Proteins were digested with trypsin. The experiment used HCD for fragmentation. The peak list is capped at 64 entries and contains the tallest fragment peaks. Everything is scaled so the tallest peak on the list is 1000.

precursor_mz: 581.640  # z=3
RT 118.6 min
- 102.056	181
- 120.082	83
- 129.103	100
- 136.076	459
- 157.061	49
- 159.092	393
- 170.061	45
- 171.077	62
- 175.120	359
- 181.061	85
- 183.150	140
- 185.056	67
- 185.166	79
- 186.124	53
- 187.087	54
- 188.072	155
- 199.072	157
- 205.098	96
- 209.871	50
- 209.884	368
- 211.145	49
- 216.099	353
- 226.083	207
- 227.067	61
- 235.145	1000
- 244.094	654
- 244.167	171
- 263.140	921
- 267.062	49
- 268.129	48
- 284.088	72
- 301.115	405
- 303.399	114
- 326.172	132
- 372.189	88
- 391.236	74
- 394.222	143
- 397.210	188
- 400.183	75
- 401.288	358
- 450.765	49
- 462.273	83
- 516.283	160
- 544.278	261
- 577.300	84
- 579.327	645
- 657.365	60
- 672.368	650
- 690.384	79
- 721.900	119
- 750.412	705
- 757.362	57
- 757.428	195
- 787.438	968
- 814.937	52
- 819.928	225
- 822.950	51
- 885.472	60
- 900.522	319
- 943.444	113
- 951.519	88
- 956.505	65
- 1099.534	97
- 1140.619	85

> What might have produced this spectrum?
NEGVWPFRPGSDILR
Confidence in the match: 0.99

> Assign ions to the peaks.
{"y13(2+)": 750.412, "b2": 244.094, "y11(2+)": 672.368, "y10(2+)": 579.327, "b3": 301.115, "W immonium": 159.092, "y1": 175.120, "y3": 401.288, "a2": 216.099, "b2-H2O": 226.083, "y7": 757.428, "E immonium": 102.056, "y12(2+)": 721.900, "a4": 372.189, "y10-NH3": 1140.619, "F immonium": 120.082, "b4": 400.183, "b3-NH3": 284.088, "b2-NH3": 227.067, "y14(2+)": 814.937}
Probably mixed in: YVIPIDAFPK (2+), giving y2 244.167, b2 263.140, y3 391.236, y4 462.273, y5 577.300, y6 690.384, y7 787.438, y8 900.522